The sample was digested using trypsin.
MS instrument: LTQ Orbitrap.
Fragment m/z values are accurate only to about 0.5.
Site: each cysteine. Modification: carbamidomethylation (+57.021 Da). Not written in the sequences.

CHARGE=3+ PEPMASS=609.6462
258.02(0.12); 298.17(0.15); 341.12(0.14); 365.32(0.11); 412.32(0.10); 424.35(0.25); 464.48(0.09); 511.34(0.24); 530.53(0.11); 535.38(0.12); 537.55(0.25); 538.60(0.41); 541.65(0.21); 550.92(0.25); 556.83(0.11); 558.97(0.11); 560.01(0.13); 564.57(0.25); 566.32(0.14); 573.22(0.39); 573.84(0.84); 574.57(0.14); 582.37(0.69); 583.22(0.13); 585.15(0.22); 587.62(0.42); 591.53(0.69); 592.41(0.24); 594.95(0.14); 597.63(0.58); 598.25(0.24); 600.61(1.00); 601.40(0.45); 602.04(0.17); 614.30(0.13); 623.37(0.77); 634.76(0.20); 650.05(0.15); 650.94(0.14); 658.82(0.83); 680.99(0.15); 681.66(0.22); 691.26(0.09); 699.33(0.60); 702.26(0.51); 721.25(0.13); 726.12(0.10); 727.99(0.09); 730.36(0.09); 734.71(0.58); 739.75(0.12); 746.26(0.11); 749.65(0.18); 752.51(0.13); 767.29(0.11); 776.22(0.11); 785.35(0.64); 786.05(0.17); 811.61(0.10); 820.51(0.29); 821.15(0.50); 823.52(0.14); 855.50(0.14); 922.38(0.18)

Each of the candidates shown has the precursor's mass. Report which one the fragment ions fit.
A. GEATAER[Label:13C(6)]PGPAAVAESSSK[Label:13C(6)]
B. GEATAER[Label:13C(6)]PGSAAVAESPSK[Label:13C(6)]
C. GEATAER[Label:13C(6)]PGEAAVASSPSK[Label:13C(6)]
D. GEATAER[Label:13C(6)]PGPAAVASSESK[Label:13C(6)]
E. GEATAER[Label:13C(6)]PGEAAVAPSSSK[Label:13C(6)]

C. b and y ions matched to peaks: 10 for A, 12 for B, 22 for C, 11 for D and 19 for E.

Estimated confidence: near certain, 99%
Ions assigned: {"y4": 424.35, "y5": 511.34, "y6": 582.37, "y8": 752.51, "y9": 823.52, "y14++": 699.33, "y17++": 821.15, "b11++": 538.60, "b12++": 573.84, "b13++": 623.37, "b14++": 658.82, "b15++": 702.26, "b16++": 746.26, "y9++ or b5-H2O": 412.32, "y6 M+1": 583.22}